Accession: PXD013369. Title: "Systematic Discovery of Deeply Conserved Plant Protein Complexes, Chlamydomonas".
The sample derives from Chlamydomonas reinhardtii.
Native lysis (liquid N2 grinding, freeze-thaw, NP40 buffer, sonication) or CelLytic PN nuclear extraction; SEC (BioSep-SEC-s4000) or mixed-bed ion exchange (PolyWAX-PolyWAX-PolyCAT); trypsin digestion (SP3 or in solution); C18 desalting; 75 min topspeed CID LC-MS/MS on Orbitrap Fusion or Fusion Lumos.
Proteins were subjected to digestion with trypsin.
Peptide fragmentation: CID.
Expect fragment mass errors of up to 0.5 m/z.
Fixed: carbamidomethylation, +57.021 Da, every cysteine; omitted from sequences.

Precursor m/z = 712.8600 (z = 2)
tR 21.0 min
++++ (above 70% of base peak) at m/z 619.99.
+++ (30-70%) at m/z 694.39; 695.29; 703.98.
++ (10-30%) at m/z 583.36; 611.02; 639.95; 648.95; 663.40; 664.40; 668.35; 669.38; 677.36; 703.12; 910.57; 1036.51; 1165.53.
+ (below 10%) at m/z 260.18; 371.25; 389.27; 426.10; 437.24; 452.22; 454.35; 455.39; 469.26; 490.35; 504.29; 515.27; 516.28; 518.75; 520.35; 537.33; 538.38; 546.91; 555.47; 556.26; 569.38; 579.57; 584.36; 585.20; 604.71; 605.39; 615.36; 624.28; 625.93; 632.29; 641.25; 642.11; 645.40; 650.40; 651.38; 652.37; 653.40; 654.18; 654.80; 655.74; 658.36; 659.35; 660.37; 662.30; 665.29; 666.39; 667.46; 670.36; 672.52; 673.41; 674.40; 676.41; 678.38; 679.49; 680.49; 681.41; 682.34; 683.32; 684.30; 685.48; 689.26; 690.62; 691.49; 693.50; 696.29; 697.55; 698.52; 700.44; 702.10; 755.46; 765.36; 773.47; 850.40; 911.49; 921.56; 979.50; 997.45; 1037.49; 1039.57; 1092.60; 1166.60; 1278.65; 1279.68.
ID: ADAGAEHLRDELK
Confidence in the match: 0.99
Next best: -
Calculated monoisotopic mass: 1423.7056 Da; Precursor mass error: -0.1 ppm; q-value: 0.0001; Protein: Uncharacterized protein (CHLRE_17g720450v5, A0A2K3CQA7); Position in protein: 262-274; Organism: Chlamydomonas reinhardtii; Observed mass: 1423.705 Da; Residues whose order the peaks leave open: A3-A5
Peak assignments:
ion	m/z
y2	260.18
y3-H2O	371.25
y3	389.27
y4	504.29
b6	515.27
b11^2	583.36
y11-H2O^2	611.02
y11^2	619.99
b12^2	639.95
b7	652.37
b7+i	653.40
y5	660.37
y12-H2O^2	668.35
y12^2	677.36
precursor-H2O^2	703.98
y6-H2O	755.46
b8	765.36
y6	773.47
y7	910.57
y7+i	911.49
b9	921.56
b10	1036.51
b10+i	1037.49
y8	1039.57
y9-H2O	1092.60
b11	1165.53
b11+i	1166.60
b12	1278.65
b12+i	1279.68